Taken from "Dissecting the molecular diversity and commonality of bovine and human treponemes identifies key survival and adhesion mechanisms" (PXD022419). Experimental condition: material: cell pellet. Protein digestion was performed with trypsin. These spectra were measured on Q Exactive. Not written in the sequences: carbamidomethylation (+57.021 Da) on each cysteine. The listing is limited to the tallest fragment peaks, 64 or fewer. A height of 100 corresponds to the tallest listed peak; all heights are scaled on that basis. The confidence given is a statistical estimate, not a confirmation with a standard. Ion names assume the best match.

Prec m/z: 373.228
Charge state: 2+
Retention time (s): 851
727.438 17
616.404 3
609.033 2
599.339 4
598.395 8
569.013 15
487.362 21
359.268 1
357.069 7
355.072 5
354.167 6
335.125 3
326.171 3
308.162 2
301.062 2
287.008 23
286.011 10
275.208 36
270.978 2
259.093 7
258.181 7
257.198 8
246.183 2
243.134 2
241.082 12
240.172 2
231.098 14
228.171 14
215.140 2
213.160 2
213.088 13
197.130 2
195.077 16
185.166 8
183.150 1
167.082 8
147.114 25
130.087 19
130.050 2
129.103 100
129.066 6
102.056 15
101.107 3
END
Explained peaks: 147.114 is y1; 246.183 is y2; 359.268 is y3; 616.404 is y6; 243.134 is b2; 599.339 is b6; 129.103 is y1-H2O; 130.087 is y1-NH3; 228.171 is y2-H2O; 598.395 is y6-H2O; 102.056 is a1; 215.140 is a2; 101.107 is imm. K
Top candidate: EIGSIVK, 0.80
Measured neutral mass: 744.441 Da